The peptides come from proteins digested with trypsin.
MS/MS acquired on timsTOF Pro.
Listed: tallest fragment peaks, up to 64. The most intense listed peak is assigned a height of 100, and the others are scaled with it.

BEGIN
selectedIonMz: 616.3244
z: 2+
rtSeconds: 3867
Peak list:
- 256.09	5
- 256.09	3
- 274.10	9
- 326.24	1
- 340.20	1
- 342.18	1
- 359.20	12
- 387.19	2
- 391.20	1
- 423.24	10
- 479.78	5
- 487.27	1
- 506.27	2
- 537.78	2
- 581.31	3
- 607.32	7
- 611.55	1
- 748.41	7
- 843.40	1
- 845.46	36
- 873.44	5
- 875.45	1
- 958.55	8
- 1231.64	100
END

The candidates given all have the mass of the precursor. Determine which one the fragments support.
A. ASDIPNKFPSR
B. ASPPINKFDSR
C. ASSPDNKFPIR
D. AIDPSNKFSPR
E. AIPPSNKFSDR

Answer: A (ASDIPNKFPSR). Ion types: b and y; matched: 10 for A, 0 for B, 0 for C, 4 for D and 0 for E.

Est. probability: 99%
Identified fragments:
256.09: b3-H2O
274.10: b3
340.20: int PNK
342.18: y3-NH3
359.20: y3
387.19: b4
423.24: y7^2+
479.78: y8^2+
487.27: int PNKF
506.27: y4
607.32: precursor-H2O^2+
748.41: y6
845.46: y7
873.44: b8
958.55: y8
1231.64: precursor